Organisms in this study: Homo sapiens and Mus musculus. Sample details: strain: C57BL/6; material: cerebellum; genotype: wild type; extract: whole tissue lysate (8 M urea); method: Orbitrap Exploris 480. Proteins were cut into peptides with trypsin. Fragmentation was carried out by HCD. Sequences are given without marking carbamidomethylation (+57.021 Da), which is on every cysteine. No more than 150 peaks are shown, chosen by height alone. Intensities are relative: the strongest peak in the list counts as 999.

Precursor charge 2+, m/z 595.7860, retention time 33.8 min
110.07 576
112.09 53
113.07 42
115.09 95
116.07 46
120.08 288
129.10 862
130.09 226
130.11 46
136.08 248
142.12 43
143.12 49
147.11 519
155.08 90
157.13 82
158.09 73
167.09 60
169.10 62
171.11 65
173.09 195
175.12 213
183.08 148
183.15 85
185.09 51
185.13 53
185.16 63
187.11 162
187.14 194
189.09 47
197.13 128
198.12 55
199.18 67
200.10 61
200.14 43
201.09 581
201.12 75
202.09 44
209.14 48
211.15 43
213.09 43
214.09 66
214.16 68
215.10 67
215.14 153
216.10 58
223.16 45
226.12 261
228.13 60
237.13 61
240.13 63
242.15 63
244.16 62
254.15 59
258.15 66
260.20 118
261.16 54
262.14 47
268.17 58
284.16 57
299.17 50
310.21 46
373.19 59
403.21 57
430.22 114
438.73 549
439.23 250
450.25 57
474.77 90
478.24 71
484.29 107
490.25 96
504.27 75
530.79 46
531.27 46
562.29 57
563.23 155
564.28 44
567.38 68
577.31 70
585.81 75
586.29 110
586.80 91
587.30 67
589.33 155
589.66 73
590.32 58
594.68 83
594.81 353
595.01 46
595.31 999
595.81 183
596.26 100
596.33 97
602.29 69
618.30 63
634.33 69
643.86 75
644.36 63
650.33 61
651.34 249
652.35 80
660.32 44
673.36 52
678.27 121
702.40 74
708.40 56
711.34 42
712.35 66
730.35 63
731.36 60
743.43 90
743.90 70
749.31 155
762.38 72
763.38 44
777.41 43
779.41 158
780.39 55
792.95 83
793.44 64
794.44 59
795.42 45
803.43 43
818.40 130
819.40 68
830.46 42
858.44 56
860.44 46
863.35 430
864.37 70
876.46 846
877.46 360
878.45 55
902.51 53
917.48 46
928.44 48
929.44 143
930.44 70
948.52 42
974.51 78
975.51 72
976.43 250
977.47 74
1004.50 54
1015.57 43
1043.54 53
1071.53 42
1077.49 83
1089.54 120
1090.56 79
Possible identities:
- LTINADCPMR: high, 99%
Modifications: only the fixed ones | Chemical formula: C48H83N15O16S2 | Monoisotopic mass: 1189.5584 Da | Bonds covered: 6 of 9 | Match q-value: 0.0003
Peak identities: 175.12 y1 | 403.21 y3 | 678.27 y5 | 749.31 y6 | 863.35 y7 | 976.43 y8 | 215.14 b2 | 158.09 y1-17 | 197.13 b2-18 | 310.21 b3-18 | 187.14 a2 | 112.09 R-17 immonium